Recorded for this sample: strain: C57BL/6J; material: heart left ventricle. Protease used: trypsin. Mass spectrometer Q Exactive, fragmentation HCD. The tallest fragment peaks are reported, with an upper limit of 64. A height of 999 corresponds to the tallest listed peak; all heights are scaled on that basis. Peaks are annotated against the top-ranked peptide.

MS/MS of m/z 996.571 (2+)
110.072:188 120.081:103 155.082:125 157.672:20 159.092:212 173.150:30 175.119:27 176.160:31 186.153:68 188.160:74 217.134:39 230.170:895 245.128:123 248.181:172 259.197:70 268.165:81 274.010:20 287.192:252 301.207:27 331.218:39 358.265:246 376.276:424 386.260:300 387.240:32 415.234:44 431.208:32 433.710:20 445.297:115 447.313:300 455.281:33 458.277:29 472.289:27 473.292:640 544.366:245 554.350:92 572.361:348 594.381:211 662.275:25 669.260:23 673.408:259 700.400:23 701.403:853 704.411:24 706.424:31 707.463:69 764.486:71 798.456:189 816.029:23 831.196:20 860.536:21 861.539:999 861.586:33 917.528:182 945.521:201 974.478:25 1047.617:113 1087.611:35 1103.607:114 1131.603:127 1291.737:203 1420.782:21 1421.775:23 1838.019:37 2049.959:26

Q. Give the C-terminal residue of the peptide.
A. K, that is, lysine.

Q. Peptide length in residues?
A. Number of residues: 14.

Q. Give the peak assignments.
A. 120.081 [imm F], 155.082 [int. PG], 159.092 [imm W], 217.134 [int. PF-CO], 230.170 [intact tag], 245.128 [int. PF], 259.197 [a1], 268.165 [int. PGL], 287.192 [b1], 358.265 [a2], 376.276 [y1], 386.260 [b2], 415.234 [int. PGLF], 431.208 [int. PFW], 445.297 [a3], 447.313 [y2], 455.281 [b3-H2O], 473.292 [b3], 544.366 [a4], 554.350 [b4-H2O], 572.361 [b4], 594.381 [y3], 673.408 [a5], 701.403 [b5], 707.463 [y4], 764.486 [y5], 798.456 [b6], 861.539 [y6], 917.528 [a7], 945.521 [b7], 1047.617 [y7], 1103.607 [a8], 1131.603 [b8], 1291.737 [y9], 1420.782 [y10], 1421.775 [y10+i]

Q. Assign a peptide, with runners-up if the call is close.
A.
* [TMT6plex]-GVSVEPFWPGLFAK[TMT6plex] 99%